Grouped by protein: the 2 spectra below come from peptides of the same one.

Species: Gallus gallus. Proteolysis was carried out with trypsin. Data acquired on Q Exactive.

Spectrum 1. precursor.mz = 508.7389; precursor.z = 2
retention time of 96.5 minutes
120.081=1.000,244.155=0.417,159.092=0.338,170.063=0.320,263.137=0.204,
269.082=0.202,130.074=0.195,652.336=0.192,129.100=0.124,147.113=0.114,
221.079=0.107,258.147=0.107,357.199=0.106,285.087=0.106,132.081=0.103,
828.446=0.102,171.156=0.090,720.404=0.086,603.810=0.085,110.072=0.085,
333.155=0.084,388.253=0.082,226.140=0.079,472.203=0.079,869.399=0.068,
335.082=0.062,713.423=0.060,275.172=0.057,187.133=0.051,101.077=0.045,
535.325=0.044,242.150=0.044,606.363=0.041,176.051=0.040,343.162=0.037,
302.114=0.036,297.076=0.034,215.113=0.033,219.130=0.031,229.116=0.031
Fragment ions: y1 +K (147.113) | y2 +Q (275.172) | y3 +L (388.253) | y4 +F (535.325) | y5 +A (606.363) | y6 +N (720.404) | y7 +C(+45.99) (869.399) | b2 +FC(+45.99) (297.076) | y2-NH3 (258.147) | a2 (269.082) | NAF internal (333.155) | Imm-F (120.081)
Possible identities:
1. FC(+45.99)NAFLQK [99%]

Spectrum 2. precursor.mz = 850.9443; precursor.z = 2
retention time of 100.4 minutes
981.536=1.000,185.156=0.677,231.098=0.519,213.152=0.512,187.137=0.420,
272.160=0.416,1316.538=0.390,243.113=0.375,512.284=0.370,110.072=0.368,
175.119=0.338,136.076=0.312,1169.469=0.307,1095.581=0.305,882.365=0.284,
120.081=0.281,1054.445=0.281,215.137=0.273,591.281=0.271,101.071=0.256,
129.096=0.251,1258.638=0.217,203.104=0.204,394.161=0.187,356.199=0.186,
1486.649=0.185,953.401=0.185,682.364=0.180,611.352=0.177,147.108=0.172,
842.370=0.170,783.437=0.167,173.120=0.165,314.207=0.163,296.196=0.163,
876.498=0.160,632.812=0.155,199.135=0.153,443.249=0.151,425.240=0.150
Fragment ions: y2 +HS (243.113) | y3 +L (356.199) | y5 +GV (512.284) | y6 +V (611.352) | y8 +TA (783.437) | y10 +PT (981.536) | y11 +N (1095.581) | y12 +Y (1258.638) | b3 +LVT (314.207) | b4 +E (443.249) | b3-H2O (296.196) | b4-H2O (425.240) | TAV internal (272.160) | TEY internal (394.161) | Imm-H (110.072) | Imm-Y (136.076)
Possible identities:
1. LVTEYNPTTAVGVLHS [99%]

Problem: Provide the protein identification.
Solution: Endoplasmic reticulum protein 27 (LOC107048995, A0A8V0YG28).

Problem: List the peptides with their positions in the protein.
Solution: LVTEYNPTTAVGVLHS (151-166), FCNAFLQK (256-263).

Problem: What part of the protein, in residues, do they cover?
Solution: 9% of the sequence (24 out of 280 residues).